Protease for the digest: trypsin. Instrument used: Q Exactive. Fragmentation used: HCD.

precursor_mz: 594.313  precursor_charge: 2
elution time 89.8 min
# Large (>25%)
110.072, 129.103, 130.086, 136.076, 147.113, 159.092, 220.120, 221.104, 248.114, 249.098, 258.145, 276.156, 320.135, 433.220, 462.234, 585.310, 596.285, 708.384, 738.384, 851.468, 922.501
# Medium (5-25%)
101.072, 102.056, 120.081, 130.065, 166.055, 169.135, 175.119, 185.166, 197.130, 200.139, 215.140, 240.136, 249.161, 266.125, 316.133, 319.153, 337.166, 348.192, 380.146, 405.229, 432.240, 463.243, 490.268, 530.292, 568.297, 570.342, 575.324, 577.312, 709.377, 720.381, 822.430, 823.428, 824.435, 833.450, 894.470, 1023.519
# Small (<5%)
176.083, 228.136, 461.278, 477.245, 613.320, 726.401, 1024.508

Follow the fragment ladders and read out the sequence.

The precursor is at m/z 594.313, its charge is 2+, and its neutral mass is 1186.611 Da.

With water plus a proton (19.018) as the starting point, the y ladder from the C-terminus reads:
y1 147.113: +128.095 = K
y2 276.156: +129.043 = E
y3 462.234: +186.078 = W
y4 575.324: +113.090 = L/I
y5 738.384: +163.060 = Y
y6 851.468: +113.084 = L/I
y7 922.501: +71.033 = A
What is left from the last y ion to MH+: 265.12 = a mass that would fit H + Q

From a start of one proton (1.007), the b ions read from the N-terminal end:
b2 266.125: +265.118 = a mass that would fit H + Q
b3 337.166: +71.041 = A
b5 613.320: +276.154 = a mass that would fit L/I + Y
b6 726.401: +113.081 = L/I
Beyond the last b ion, up to the whole peptide (MH+, less water): 443.21 = an unresolved gap

Combined: <gap 265.118>ALYLWEK. These steps give only the mass of each gap. I and L are not distinguished.

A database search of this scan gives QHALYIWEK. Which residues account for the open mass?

The gap of 265.118 is QH, calculated 265.117.
Calculated mass 1186.613 Da; observed 1186.611 Da.

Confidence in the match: 99%
What each peak is: y1+ = 147.113, y2+ = 276.156, y3+ = 462.234, y4+ = 575.324, y5+ = 738.384, y6+ = 851.468, y7+ = 922.501, y8++ = 530.292, b2+ = 266.125, b3+ = 337.166, b5+ = 613.320, b6+ = 726.401, y1-H2O+ = 129.103, y1-NH3+ = 130.086, y2-H2O+ = 258.145, y5-H2O+ = 720.381, y6-H2O+ = 833.450, b2-H2O+ = 248.114, b2-NH3+ = 249.098, b3-H2O+ = 319.153, b3-NH3+ = 320.135, b4-H2O+ = 432.240, b4-NH3+ = 433.220, b5-NH3+ = 596.285, b6-H2O+ = 708.384, b6-NH3+ = 709.377, b7-H2O+ = 894.470, b8-H2O+ = 1023.519, b8-NH3+ = 1024.508, a1+ = 101.072, prec-H2O++ = 585.310, ALY internal = 348.192, ALYI internal = 461.278, Imm-E = 102.056, Imm-H = 110.072, Imm-Y = 136.076, Imm-W = 159.092